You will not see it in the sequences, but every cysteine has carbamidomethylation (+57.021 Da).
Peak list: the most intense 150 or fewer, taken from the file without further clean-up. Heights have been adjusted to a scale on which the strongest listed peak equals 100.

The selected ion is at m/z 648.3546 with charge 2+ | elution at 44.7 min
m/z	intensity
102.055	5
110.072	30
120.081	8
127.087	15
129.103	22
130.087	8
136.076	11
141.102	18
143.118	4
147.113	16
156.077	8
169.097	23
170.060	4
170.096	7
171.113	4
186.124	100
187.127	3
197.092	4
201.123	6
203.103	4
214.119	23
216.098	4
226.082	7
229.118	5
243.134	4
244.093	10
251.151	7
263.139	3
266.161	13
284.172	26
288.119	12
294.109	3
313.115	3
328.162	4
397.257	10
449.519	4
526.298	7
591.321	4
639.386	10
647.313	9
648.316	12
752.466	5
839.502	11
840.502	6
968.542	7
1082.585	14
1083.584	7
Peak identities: 147.113 y1 +K; 284.172 y2 +H; 397.257 y3 +L; 526.298 y4 +E; 639.386 y5 +L; 752.466 y6 +L; 839.502 y7 +S; 968.542 y8 +E; 1082.585 y9 +N; 214.119 b2 +NV; 328.162 b3 +N; 129.103 y1-H2O; 130.087 y1-NH3; 266.161 y2-H2O; 197.092 b2-NH3; 186.124 a2; 201.123 int SL; 216.098 int NE-CO; 226.082 int NE-H2O; 243.134 int LE; 244.093 int NE; 251.151 int LH; 102.055 immonium E; 110.072 immonium H; 187.127 a2 iso1; 840.502 y7 iso1; 1083.584 y9 iso1
Assignment: NVNESLLELHK (prob. 99%)
PTMs: none | Calculated mass: 1294.6881 Da | Error: +5.0 ppm | Intensity explained: 70% | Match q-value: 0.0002

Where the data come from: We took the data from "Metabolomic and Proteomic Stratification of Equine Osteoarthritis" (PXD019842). The biological material was derived from Equus caballus. Conditions of this sample: material: synovial fluid; extract: ProteoMiner depleted. The enzyme used for digestion was trypsin. Note that the instrument was Q Exactive.